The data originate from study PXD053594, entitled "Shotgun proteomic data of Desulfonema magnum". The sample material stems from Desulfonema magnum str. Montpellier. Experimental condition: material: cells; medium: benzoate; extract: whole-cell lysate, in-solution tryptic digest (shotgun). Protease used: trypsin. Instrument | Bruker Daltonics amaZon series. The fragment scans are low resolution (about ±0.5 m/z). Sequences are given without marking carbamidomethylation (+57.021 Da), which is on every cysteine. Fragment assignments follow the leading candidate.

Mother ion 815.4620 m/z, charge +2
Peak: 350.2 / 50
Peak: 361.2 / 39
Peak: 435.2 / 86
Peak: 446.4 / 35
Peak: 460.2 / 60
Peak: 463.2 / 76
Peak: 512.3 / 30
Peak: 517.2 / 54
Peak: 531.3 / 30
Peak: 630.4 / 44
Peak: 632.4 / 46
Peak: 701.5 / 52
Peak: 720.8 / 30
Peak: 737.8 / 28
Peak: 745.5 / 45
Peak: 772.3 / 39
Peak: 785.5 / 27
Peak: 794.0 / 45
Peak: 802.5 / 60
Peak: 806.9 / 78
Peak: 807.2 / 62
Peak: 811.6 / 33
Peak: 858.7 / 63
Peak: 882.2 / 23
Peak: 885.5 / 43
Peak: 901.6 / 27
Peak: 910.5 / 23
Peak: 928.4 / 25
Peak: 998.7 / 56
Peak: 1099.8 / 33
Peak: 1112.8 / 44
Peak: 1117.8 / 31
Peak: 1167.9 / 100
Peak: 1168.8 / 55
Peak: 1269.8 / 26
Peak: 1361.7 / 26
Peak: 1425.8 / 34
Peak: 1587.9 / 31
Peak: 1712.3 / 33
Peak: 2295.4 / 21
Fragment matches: 361.2 y3; 460.2 y4; 531.3 y5; 632.4 y6; 745.5 y7; 858.7 y8; 1167.9 y11; 350.2 b3; 463.2 b4; 772.3 b7; 885.5 b8; 998.7 b9; 1099.8 b10; 1269.8 b12; 435.2 a4; 806.9 prec-18^2; 1168.8 y11 isotope
Likeliest peptide: YADIPVILLTAVADR
Match probability: 99%
Other contenders: -
Mods: none | Formula: C75H124N18O22 | Precursor mass error: -2.6 ppm | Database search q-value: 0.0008 | From protein: Two component system response regulator (dnm_033640, A0A975BKE4) | Protein's organism: Desulfonema magnum